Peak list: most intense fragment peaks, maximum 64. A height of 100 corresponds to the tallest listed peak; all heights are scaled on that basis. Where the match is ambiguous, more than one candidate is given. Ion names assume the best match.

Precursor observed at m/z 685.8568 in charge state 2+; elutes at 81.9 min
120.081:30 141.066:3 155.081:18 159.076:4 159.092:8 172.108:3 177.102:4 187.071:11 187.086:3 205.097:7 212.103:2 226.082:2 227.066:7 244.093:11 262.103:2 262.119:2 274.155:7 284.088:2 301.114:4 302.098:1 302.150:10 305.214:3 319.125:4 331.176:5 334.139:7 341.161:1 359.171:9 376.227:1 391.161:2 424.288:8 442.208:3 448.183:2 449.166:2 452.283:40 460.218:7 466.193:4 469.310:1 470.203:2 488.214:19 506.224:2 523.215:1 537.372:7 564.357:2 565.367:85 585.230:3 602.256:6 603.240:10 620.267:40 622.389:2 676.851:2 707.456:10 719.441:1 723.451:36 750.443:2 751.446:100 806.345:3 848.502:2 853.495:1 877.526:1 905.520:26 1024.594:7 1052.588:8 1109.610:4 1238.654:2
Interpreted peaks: 262.103 = y2, 319.125 = y3, 466.193 = y4, 523.215 = y5, 620.267 = y6, 806.345 = y7, 452.283 = b1, 565.367 = b2, 751.446 = b3, 848.502 = b4, 905.520 = b5, 1052.588 = b6, 1109.610 = b7, 1238.654 = b8, 244.093 = y2-H2O, 301.114 = y3-H2O, 302.098 = y3-NH3, 448.183 = y4-H2O, 449.166 = y4-NH3, 602.256 = y6-H2O, 603.240 = y6-NH3, 424.288 = a1, 537.372 = a2, 723.451 = a3, 877.526 = a5, 1024.594 = a6, 676.851 = precursor-H2O 2+, 155.081 = int PG, 159.076 = int GE-CO, 177.102 = int GF-CO, 187.071 = int GE, 205.097 = int GF, 262.119 = int GFG, 302.150 = int PGF, 334.139 = int FGE, 341.161 = int WPG, 359.171 = int PGFG, 391.161 = int GFGE, 488.214 = int PGFGE, 120.081 = immonium F, 159.092 = immonium W, 305.214 = whole tag
Likeliest peptide: [TMTpro]-FLWPGFGEN 0.99
Chemical formula: C61[13C]7H92N12[15N]2O16; Calculated monoisotopic mass: 1369.6991 Da; Error: -0.1 ppm; Explained intensity: 89%; Observed mass: 1369.699 Da; Cleavage: one end was not made by the enzyme

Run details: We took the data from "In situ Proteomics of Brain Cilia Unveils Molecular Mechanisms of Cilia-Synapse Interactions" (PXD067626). Species of origin: Mus musculus. Protease used: trypsin. Precursors were fragmented using HCD.